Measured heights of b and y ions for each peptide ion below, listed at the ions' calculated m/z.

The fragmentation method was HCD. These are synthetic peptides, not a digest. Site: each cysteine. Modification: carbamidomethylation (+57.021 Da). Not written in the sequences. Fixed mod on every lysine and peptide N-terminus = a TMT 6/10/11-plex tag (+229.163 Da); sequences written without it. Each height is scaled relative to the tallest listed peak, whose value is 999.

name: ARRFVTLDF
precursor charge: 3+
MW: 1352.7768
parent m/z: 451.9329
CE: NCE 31
Peak m/z	I(rel)	assignment
166.09	511	y_1
281.11	155	y_2
307.21	44	b_3(2+)
380.74	22	b_4(2+)
430.28	44	b_5(2+)
480.80	222	b_6(2+)
537.34	244	b_7(2+)
594.86	999	b_8(2+)
END

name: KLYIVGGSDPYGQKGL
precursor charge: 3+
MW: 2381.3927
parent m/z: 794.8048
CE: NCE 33
Peak m/z	I(rel)	assignment
294.22	50	b_1(2+)
350.76	90	b_2(2+)
432.29	490	b_3(2+)
488.83	410	b_4(2+)
496.29	220	y_7(2+)
538.37	390	b_5(2+)
546.38	140	y_3
566.88	160	b_6(2+)
587.43	90	b_1
595.39	140	b_7(2+)
638.91	120	b_8(2+)
674.44	40	y_4
696.42	999	b_9(2+)
700.51	40	b_2
731.46	280	y_5
744.94	70	b_10(2+)
826.48	30	b_11(2+)
863.58	100	b_3
894.52	90	y_6
976.66	80	b_4
991.58	519	y_7
1075.73	50	b_5
1106.60	40	y_8
1250.66	60	y_10
1307.68	110	y_11
1391.83	80	b_9
1406.75	50	y_12
END

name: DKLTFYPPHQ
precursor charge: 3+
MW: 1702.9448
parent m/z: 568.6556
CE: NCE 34
Peak m/z	I(rel)	assignment
147.08	80	y_1
284.14	60	y_2
345.20	30	b_1
351.73	10	b_2(2+)
381.19	40	y_3
408.27	20	b_3(2+)
458.80	140	b_4(2+)
478.24	90	y_4
532.33	679	b_5(2+)
613.86	999	b_6(2+)
662.39	50	b_7(2+)
680.38	10	y_9(2+)
1226.72	10	b_6
END

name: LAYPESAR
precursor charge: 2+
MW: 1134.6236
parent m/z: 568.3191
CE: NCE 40
Peak m/z	I(rel)	assignment
175.12	999	y_1
246.16	110	y_2
280.15	10	y_5(2+)
333.19	589	y_3
343.25	579	b_1
414.29	869	b_2
462.23	20	y_4
559.28	310	y_5
577.35	969	b_3
674.41	10	b_4
722.35	110	y_6
793.38	250	y_7
803.45	170	b_5
890.48	60	b_6
END